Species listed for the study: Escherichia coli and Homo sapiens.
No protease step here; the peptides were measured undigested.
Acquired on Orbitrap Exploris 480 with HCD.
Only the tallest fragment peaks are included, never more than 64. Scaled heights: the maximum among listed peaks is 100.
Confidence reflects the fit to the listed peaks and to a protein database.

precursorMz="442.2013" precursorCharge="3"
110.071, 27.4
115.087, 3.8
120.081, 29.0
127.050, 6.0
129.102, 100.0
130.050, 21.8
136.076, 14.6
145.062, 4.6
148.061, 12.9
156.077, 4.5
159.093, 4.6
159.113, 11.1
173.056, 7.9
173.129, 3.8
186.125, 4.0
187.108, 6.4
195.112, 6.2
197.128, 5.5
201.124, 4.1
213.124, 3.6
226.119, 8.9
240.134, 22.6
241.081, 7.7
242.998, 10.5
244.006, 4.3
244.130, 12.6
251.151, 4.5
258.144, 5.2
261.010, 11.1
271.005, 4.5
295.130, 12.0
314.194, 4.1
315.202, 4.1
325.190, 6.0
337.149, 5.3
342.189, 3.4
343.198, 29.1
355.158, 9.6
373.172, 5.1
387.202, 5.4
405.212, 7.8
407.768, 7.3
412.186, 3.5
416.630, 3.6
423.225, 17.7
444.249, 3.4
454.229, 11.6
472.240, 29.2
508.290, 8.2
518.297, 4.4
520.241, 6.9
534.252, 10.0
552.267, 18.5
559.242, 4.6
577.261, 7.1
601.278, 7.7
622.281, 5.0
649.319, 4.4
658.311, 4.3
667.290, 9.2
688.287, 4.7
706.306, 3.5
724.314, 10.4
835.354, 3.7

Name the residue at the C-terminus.
It is glutamate (E).

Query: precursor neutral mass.
From (m/z − 1.00728) × 3 we get 1323.582 Da.

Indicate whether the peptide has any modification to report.
Modifications to report: none.

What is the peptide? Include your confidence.
KDVEEGDEKFE
Probability correct: 99%
Runners-up: none

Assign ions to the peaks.
| m/z | ion |
|---|---|
| 148.06 | y1 |
| 295.13 | y2 |
| 423.23 | y3 |
| 552.27 | y4 |
| 667.29 | y5 |
| 724.31 | y6 |
| 244.13 | b2 |
| 343.20 | b3 |
| 472.24 | b4 |
| 601.28 | b5 |
| 658.31 | b6 |
| 130.05 | y1-H2O |
| 405.21 | y3-H2O |
| 534.25 | y4-H2O |
| 706.31 | y6-H2O |
| 835.35 | y7-H2O |
| 226.12 | b2-H2O |
| 325.19 | b3-H2O |
| 454.23 | b4-H2O |
| 315.20 | a3 |
| 444.25 | a4 |
| 145.06 | int(GD-CO) |
| 173.06 | int(GD) |
| 240.13 | int(EK-H2O) |
| 258.14 | int(EK) |
| 373.17 | int(DEK) |
| 520.24 | int(DEKF) |
| 120.08 | imm F |

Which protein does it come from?
Ribosome maturation protein SBDS (SBDS, Q9Y3A5, Homo sapiens), residues 240 to 250.

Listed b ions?
b2, b3, b4, b5 and b6.